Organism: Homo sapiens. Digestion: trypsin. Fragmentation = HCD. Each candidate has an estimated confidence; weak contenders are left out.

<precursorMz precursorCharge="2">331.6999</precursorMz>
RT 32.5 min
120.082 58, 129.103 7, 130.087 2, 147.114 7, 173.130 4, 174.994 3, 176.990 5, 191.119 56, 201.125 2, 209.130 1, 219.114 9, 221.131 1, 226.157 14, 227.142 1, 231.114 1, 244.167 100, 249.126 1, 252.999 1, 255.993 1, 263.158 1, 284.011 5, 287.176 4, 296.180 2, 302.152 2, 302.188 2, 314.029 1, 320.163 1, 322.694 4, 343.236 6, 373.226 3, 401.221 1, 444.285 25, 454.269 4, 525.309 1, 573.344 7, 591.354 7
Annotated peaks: 244.17 (y2) | 120.08 (Imm-F) | 191.12 (a2) | 444.29 (y4) | 226.16 (y2-18) | 219.11 (b2) | 129.10 (y1-18) | 147.11 (y1) | 591.35 (y5) | 573.34 (y5-18) | 343.24 (y3) | 287.18 (y5-18^2+) | 322.69 (precursor-18^2+) | 173.13 (int TV-28) | 296.18 (y5^2+) | 130.09 (y1-17) | 302.15 (b3-18) | 201.13 (int TV) | 221.13 (int FT-28) | 231.11 (int FT-18) | 249.13 (int FT) | 401.22 (b4-18) | 320.16 (b3) | 227.14 (y2-17)
Interpretation: AFTVPK - 99%
Calculated monoisotopic mass: 661.3799 Da
Precursor error: +8.0 ppm
Matched intensity: 92%
Cleavages seen: 5 of 5
Protein match: Transcriptional activator Myb (MYB, P10242)
Measured neutral mass: 661.385 Da
Stretches of unproven order: none